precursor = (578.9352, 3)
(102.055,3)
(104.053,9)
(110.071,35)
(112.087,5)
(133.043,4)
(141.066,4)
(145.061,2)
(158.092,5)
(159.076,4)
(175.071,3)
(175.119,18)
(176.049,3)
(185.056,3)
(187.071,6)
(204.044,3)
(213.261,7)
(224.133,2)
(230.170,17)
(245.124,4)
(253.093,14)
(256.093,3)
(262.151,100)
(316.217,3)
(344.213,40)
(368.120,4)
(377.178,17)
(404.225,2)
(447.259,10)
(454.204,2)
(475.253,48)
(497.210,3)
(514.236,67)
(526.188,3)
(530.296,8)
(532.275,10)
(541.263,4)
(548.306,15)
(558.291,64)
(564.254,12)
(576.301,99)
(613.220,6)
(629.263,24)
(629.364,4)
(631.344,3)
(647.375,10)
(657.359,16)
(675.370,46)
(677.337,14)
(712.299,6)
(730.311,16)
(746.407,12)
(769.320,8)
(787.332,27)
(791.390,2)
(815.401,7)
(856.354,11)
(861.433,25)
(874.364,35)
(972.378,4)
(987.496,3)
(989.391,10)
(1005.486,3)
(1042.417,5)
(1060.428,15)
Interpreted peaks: 175.119 y1, 262.151 y2, 377.178 y3, 514.236 y4, 629.263 y5, 730.311 y6, 787.332 y7, 874.364 y8, 989.391 y9, 1060.428 y10, 344.213 b1, 475.253 b2, 576.301 b3, 675.370 b4, 746.407 b5, 861.433 b6, 1005.486 b8, 158.092 y1-17, 245.124 y2-17, 497.210 y4-17, 712.299 y6-18, 769.320 y7-18, 856.354 y8-18, 1042.417 y10-18, 558.291 b3-18, 657.359 b4-18, 316.217 a1, 447.259 a2, 548.306 a3, 647.375 a4, 141.066 int. GT-18, 145.061 int. SG, 159.076 int. GT, 187.071 int. AD, 253.093 int. N[Deamidated]H, 368.120 int. N[Deamidated]HD, 104.053 M immonium, 110.071 H immonium, 112.087 R-17 immonium, 230.170 whole tag
Putative peptide: [TMT6plex]-NMTVADSGTN[Deamidated]HDSR
Posterior probability: 99%
Close rivals: -
Mods: a TMT 6/10/11-plex tag on the N-terminus and deamidation on N10; Calculated mass: 1733.7842 Da; Mass error: -0.2 ppm; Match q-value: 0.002; Taxon: Homo sapiens; Neutral mass: 1733.784 Da

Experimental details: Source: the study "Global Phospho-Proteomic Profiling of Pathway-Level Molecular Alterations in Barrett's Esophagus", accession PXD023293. In terms of species, the sample is from Homo sapiens. Sample details: material: esophageal biopsy; multiplexed: Barrett's esophagus, paired adjacent normal and non-Barrett's control biopsies. Cleaved with trypsin. Measurements were performed with Q Exactive HF-X as the instrument. Fragment m/z values are singly charged equivalents where a charge could be assigned, and as recorded otherwise.